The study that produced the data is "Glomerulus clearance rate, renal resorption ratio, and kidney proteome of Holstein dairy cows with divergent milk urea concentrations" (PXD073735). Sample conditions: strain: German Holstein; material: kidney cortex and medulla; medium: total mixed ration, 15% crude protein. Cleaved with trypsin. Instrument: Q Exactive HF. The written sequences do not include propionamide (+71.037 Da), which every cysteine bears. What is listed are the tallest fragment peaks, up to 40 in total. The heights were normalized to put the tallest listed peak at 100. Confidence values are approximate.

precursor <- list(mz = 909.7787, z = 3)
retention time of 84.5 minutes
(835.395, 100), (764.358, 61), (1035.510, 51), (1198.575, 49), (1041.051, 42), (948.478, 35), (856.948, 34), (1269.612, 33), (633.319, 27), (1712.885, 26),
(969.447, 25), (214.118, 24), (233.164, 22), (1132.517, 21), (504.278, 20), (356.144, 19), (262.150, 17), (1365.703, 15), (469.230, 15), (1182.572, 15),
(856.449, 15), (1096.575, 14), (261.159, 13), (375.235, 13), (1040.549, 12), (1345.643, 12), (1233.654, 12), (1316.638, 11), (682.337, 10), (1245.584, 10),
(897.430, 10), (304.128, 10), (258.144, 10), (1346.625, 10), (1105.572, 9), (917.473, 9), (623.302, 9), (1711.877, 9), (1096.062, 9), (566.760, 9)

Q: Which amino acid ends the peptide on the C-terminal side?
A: That is arginine (R).

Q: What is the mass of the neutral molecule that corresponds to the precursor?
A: Neutral mass = 3 × (m/z − 1.00728) = 2726.314 Da.

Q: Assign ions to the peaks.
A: 262.150 (y(2) +SR), 375.235 (y(3) +I), 504.278 (y(4) +E), 633.319 (y(5) +E), 764.358 (y(6) +M), 835.395 (y(7) +A), 948.478 (y(8) +I), 1035.510 (y(9) +S), 1198.575 (y(10) +Y), 1269.612 (y(11) +A), 214.118 (b(2) +NV), 682.337 (b(6)), 897.430 (b(9) +SGA), 1182.572 (b(12) +GLD), 258.144 (internal-LSG), 356.144 (internal-PEE), 469.230 (internal-PEEL)

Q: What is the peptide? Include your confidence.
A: NVPEELSGAGLDYLAYSIAMEEISR
Assignment confidence: 99%

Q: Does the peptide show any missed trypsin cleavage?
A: None.

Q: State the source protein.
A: Short-chain specific acyl-CoA dehydrogenase, mitochondrial (ACADS, Q3ZBF6), residues 83 to 107.

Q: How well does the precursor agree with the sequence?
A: With a calculated m/z of 909.7776, the error comes to +1.2 ppm.

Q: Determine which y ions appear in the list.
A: y2, y3, y4, y5, y6, y7, y8, y9, y10 and y11.